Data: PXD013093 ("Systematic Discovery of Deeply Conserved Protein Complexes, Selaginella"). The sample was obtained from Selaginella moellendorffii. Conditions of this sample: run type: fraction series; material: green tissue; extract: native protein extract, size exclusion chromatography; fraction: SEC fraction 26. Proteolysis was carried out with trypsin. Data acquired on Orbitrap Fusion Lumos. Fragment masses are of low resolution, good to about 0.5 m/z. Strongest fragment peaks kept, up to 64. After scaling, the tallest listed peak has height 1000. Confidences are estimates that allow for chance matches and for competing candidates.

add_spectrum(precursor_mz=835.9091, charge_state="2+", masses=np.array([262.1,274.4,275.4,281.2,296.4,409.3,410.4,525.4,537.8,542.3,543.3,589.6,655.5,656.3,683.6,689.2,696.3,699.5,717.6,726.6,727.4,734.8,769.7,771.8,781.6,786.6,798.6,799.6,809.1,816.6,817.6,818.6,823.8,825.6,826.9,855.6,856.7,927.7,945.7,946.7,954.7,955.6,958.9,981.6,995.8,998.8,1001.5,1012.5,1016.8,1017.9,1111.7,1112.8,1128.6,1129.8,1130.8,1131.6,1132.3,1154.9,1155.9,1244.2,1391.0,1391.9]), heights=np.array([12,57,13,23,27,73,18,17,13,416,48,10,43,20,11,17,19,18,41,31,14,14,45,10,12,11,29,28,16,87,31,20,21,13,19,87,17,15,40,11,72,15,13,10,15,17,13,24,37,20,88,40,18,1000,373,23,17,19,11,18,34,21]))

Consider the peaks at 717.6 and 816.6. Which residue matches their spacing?
The gap equals 99.0 and corresponds to valine (V), which has a residue mass of 99.1.

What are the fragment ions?
y2 +FD 281.2, y4 +NF 542.3, y5 +I 655.5, y6 +A 726.6, y7 +E 855.6, y8 +V 954.7, b7 717.6, b8 +V 816.6, b9 +E 945.7, b10 +A 1016.8, b11 +I 1129.8, b13 +NF 1391.0, b8-H2O 798.6, b11-H2O 1111.7, y4 isotope 543.3, y5 isotope 656.3, y6 isotope 727.4, b8 isotope 817.6, y7 isotope 856.7, b9 isotope 946.7, y8 isotope 955.6, b10 isotope 1017.9, b11 isotope 1130.8, b13 isotope 1391.9

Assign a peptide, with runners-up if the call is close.
1. AMSVQSLVEAINFFD - 0.99

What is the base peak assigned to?
That peak, m/z 1129.8, is b11: the first 11 residues (AMSVQSLVEAI), charge 1+.

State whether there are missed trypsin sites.
None were missed.

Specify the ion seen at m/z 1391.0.
The peak at m/z 1391.0 belongs to b13, i.e. the first 13 residues (AMSVQSLVEAINF), charge 1+.

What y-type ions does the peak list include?
y2, y4, y5, y6, y7 and y8.